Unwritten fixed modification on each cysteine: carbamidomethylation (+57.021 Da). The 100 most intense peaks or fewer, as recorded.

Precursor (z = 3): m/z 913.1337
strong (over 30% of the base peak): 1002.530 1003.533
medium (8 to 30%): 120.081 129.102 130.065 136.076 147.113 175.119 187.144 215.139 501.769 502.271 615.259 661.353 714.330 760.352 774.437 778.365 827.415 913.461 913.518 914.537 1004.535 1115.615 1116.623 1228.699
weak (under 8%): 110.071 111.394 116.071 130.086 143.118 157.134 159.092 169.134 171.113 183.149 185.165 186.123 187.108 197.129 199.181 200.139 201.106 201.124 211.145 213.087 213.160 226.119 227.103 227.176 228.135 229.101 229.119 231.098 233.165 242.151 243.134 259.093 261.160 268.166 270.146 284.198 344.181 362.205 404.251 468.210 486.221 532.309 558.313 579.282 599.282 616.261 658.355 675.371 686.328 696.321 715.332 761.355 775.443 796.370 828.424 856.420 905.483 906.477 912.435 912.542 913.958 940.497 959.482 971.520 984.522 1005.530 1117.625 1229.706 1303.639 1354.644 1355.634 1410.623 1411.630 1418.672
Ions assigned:
147.11 y1
404.25 y4
532.31 y5
661.35 y6
774.44 y7
905.48 y8
1002.53 y9
501.77 y9²⁺
1115.62 y10
558.31 y10²⁺
1228.70 y11
971.52 y18²⁺
215.14 b2
344.18 b3
796.37 b7
1410.62 b13
129.10 y1-H2O
130.09 y1-NH3
984.52 y9-H2O
197.13 b2-H2O
778.37 b7-H2O
187.14 a2
143.12 internal-GL-CO
171.11 internal-GL
183.15 internal-LP-CO
185.17 internal-VI-CO
199.18 internal-IL-CO
201.11 internal-PM-CO
201.12 internal-EV-CO
211.15 internal-LP
213.09 internal-TE-H2O
213.16 internal-VI
227.18 internal-IL
229.10 internal-PM
229.12 internal-EV
231.10 internal-TE
243.13 internal-LE
259.09 internal-EE
486.22 internal-PGTTE
615.26 internal-PGTTEE
136.08 imm Y
502.27 y9²⁺+i
616.26 internal-PGTTEE+i
775.44 y7+i
1003.53 y9+i
1004.54 y9+2i
1005.53 y9+3i
1116.62 y10+i
1117.63 y10+2i
1229.71 y11+i
1411.63 b13+i
Possible identities:
- TLESTTYPGTTEEVILPMLEQSGLK	99%
Mods: none
Error: +0.5 ppm
Intensity explained: 65%
Bonds covered: 13 of 24
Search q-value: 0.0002
Observed mass: 2736.379 Da
Specificity: one end was not made by the enzyme
Order not shown by the fragments: T1-L2, S4-Y7, P8-E13, S22-L24

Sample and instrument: Proteins were digested with trypsin. Precursors were fragmented using HCD; instrument: Orbitrap Exploris 480.